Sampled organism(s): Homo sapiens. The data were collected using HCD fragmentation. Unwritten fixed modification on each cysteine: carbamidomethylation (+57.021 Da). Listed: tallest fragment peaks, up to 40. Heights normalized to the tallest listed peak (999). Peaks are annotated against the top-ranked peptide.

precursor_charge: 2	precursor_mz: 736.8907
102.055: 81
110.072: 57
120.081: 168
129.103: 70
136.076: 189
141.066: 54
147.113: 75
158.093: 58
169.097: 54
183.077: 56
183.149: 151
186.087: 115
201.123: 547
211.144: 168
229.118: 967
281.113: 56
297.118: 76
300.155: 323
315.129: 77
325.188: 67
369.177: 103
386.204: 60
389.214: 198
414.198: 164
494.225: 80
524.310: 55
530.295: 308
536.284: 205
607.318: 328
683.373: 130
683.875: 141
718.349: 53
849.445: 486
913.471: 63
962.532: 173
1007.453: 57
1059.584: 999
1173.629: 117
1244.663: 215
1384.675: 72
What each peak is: 147.113 y1 +K, 389.214 y4 +GNA, 536.284 y5 +F, 607.318 y6 +A, 849.445 y8 +LE, 962.532 y9 +L, 1059.584 y10 +P, 530.295 y10++, 1173.629 y11 +N, 1244.663 y12 +A, 229.118 b2 +VE, 300.155 b3 +A, 414.198 b4 +N, 129.103 y1-H2O, 718.349 y7-H2O, 494.225 b5-NH3, 201.123 a2, 386.204 a4, 158.093 int(AN-CO), 183.149 int(PL-CO), 186.087 int(AN), 211.144 int(PL), 297.118 int(EAN-H2O), 315.129 int(EAN), 325.188 int(NPL), 524.310 int(PLLEA), 102.055 imm E, 120.081 imm F
Candidates:
1. VEANPLLEAFGNAK (confidence 99%)
Error: -0.2 ppm
Share of listed intensity explained: 86%
Cleavages seen: 9 of 13
Protein match: Unconventional myosin-VI (MYO6, Q9UM54)
Residues: 183-196
Protein's organism: Homo sapiens
Order taken from the database: V1-E2, L7-E8, G11-A13